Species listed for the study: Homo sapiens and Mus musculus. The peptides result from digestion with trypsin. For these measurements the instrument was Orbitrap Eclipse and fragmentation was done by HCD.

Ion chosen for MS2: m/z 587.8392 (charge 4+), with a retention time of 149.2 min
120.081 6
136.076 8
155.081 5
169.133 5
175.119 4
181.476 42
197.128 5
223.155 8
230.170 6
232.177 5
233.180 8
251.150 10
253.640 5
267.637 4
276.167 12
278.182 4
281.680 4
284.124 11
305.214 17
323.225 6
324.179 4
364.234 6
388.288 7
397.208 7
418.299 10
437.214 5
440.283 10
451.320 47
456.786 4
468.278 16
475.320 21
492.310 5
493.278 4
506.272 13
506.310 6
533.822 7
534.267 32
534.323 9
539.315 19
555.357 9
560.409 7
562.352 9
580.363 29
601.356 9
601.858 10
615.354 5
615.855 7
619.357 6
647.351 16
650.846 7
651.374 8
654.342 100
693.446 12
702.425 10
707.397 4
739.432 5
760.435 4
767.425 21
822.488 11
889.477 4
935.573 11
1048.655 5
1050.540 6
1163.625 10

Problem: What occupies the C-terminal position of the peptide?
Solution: K, that is, lysine.

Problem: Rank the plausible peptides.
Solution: (+304.21)-YADLPGELHIIELEK(+304.21) - 99%

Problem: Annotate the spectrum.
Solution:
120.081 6 unknown
136.076 8 immonium Y
155.081 5 int. PG
169.133 5 unknown
175.119 4 unknown
181.476 42 unknown
197.128 5 unknown
223.155 8 int. LH-CO
230.170 6 unknown
232.177 5 unknown
233.180 8 unknown
251.150 10 int. LH
253.640 5 unknown
267.637 4 unknown
276.167 12 unknown
278.182 4 unknown
281.680 4 y2-H2O++
284.124 11 int. PGE
305.214 17 cleaved tag
323.225 6 unknown
324.179 4 unknown
364.234 6 int. LHI
388.288 7 unknown
397.208 7 int. ADLP
418.299 10 unknown
437.214 5 int. GELH
440.283 10 a1
451.320 47 y1
456.786 4 unknown
468.278 16 b1
475.320 21 unknown
492.310 5 unknown
493.278 4 int. ELHI
506.272 13 unknown
506.310 6 unknown
533.822 7 unknown
534.267 32 int. PGELH
534.323 9 unknown
539.315 19 b2
555.357 9 unknown
560.409 7 unknown
562.352 9 y2-H2O
580.363 29 y2
601.356 9 unknown
601.858 10 unknown
615.354 5 unknown
615.855 7 unknown
619.357 6 unknown
647.351 16 int. PGELHI
650.846 7 b9++
651.374 8 unknown
654.342 100 b3
693.446 12 y3
702.425 10 unknown
707.397 4 unknown
739.432 5 a4
760.435 4 unknown
767.425 21 b4
822.488 11 y4
889.477 4 unknown
935.573 11 y5
1048.655 5 y6
1050.540 6 b7
1163.625 10 b8

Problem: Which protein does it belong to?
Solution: InaD-like protein (PATJ, Q8NI35, Homo sapiens), residues 1230 to 1244 (shared; other genes: 1).

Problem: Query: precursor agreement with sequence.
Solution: Since the calculated m/z is 587.8394, the error works out to -0.3 ppm.

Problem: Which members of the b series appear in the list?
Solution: b1, b2, b3, b4, b7, b8 and b9.

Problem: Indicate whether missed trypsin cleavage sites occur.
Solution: No, none.